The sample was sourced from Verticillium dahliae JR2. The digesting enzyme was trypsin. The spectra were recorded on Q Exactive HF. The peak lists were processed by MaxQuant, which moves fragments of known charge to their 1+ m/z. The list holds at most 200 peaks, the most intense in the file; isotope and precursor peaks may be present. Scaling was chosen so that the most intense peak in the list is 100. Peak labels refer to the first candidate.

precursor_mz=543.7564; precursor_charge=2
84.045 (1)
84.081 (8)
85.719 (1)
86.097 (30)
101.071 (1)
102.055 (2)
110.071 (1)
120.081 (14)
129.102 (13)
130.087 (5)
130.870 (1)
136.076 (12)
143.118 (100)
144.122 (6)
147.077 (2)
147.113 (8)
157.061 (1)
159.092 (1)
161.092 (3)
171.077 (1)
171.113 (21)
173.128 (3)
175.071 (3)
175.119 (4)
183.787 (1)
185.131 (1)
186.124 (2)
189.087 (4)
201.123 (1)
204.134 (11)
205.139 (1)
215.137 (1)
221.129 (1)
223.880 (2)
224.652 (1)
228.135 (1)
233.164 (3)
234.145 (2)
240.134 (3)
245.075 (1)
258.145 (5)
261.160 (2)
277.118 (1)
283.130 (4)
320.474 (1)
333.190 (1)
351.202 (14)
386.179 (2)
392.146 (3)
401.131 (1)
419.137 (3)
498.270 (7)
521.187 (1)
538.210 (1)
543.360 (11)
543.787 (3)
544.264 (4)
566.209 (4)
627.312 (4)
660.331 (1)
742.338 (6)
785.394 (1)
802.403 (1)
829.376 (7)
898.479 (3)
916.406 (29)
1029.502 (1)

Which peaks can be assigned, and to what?
y1 = 147.113; y2 = 204.134; y3 = 351.202; y4 = 498.270; y5 = 627.312; y6 = 742.338; y7 = 829.376; y8 = 916.406; b2 = 171.113; b3 = 258.145; y1-H2O = 129.102; y1-NH3 = 130.087; y2-H2O = 186.124; y3-H2O = 333.190; b3-H2O = 240.134; a2 = 143.118; internal SS-CO = 147.077; internal SS-H2O = 157.061; internal IS-CO = 173.128; internal SS = 175.071; internal IS = 201.123; internal DE = 245.075; internal EF = 277.118; internal DEF = 392.146; E-H2O immonium = 84.045; K-NH3 immonium = 84.081; L/I immonium = 86.097; E immonium = 102.055; F immonium = 120.081; a2+i = 144.122; y2+i = 205.139

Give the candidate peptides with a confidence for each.
GISSDEFFGK
Confidence in the match: 99%

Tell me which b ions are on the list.
b2 and b3.

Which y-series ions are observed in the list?
y1, y2, y3, y4, y5, y6, y7 and y8.